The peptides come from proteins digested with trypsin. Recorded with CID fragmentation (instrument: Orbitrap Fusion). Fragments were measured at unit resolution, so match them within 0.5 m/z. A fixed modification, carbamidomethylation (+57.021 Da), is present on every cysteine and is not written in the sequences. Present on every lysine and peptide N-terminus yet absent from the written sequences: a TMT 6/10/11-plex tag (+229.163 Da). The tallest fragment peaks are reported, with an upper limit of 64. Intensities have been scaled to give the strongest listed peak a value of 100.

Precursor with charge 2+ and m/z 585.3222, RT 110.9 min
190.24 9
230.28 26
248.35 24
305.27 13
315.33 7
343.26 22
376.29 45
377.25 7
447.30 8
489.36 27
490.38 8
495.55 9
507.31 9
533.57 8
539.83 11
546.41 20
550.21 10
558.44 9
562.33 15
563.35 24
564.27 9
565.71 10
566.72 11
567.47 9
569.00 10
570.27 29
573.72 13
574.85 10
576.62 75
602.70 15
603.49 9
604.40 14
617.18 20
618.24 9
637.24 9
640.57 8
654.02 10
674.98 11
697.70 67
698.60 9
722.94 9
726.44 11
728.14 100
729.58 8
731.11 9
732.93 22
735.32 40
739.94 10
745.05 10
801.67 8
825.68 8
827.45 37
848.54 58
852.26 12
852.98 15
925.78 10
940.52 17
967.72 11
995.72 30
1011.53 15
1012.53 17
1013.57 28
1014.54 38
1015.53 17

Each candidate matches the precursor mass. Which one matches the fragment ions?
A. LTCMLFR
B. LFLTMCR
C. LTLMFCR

Candidate A: LTCMLFR. The number of matched b and y ions is 8 for A, 6 for B and 4 for C.

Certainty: 99%
Peak annotations:
y5+: 726.44
y6+: 827.45
b1+: 343.26
b3+: 604.40
b4+: 735.32
b5+: 848.54
b6+: 995.72
y2-NH3+: 305.27
a1+: 315.33
p-H2O++: 576.62